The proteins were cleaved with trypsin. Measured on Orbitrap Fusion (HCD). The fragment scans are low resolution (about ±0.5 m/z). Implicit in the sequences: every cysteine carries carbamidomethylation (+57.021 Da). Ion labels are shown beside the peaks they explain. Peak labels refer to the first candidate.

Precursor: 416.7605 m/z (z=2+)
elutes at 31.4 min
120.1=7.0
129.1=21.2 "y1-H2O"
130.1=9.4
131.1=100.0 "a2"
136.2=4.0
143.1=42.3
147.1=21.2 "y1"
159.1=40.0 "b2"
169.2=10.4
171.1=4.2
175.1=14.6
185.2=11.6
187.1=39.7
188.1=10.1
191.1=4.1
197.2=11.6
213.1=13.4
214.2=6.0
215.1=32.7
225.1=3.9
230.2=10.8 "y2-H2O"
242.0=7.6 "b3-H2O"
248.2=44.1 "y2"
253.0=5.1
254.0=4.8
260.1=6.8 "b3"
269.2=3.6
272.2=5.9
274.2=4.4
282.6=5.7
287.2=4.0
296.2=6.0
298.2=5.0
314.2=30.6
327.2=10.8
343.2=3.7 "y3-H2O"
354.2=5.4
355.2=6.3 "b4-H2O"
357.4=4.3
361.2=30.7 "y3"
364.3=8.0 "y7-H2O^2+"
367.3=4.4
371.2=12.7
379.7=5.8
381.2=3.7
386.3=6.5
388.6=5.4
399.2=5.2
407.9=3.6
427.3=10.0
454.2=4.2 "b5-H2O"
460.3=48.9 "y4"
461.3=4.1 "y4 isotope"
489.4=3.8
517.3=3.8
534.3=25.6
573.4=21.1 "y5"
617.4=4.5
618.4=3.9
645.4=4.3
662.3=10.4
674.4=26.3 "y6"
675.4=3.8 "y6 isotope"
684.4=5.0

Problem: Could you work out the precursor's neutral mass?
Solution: 831.506 Da, which is the difference m/z − 1.00728 multiplied by 2.

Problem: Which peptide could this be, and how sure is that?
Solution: SATIVITK, 0.99

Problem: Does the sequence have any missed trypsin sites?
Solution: None present.

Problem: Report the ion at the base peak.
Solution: The identity of the m/z 131.1 peak is a2: the first 2 residues (SA), charge 1+, minus CO.

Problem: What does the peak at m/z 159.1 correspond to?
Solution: Assignment for m/z 159.1: b2, i.e. the first 2 residues (SA), charge 1+.